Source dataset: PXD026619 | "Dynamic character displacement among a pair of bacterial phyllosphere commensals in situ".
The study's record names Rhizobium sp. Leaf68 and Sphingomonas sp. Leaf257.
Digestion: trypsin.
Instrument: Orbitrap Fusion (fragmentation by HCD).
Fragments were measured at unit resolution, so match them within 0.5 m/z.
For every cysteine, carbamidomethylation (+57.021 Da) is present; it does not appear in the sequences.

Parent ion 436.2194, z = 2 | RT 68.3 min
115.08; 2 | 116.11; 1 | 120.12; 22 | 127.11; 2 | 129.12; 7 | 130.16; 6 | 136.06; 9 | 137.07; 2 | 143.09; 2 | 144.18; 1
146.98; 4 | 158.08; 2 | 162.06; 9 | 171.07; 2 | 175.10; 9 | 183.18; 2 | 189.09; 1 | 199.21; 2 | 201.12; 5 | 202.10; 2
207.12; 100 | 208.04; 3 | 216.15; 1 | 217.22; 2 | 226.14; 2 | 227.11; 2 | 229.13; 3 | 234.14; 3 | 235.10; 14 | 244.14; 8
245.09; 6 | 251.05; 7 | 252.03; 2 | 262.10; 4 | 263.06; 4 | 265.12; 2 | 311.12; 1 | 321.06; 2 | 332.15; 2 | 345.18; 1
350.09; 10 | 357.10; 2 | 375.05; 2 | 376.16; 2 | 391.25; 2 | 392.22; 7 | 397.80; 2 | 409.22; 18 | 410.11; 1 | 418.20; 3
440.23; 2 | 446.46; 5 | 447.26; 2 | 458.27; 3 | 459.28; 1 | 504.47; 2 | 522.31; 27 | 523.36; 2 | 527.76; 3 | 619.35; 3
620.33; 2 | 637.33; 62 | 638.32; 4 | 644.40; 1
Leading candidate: SFDIFSR
Probability: 99%
Close rivals: none in contention
Modified residues: none; Formula: C40H58N10O12; Mass error: +0.8 ppm; Matched intensity: 68%; Cleavages seen: 5 of 6; From protein: ATP-dependent Clp protease proteolytic subunit (clpP, A0A147JBZ9); Protein positions: 42-48; Neutral mass: 870.424 Da; Order not shown by the fragments: S1-F2
Annotated peaks:
207.12: a2
637.33: y5
522.31: y4
120.12: immonium F
409.22: y3
235.10: b2
350.09: b3
175.10: y1
244.14: y2-H2O
392.22: y3-NH3
262.10: y2
638.32: y5 isotope
619.35: y5-H2O
523.36: y4 isotope
217.22: b2-H2O
410.11: y3 isotope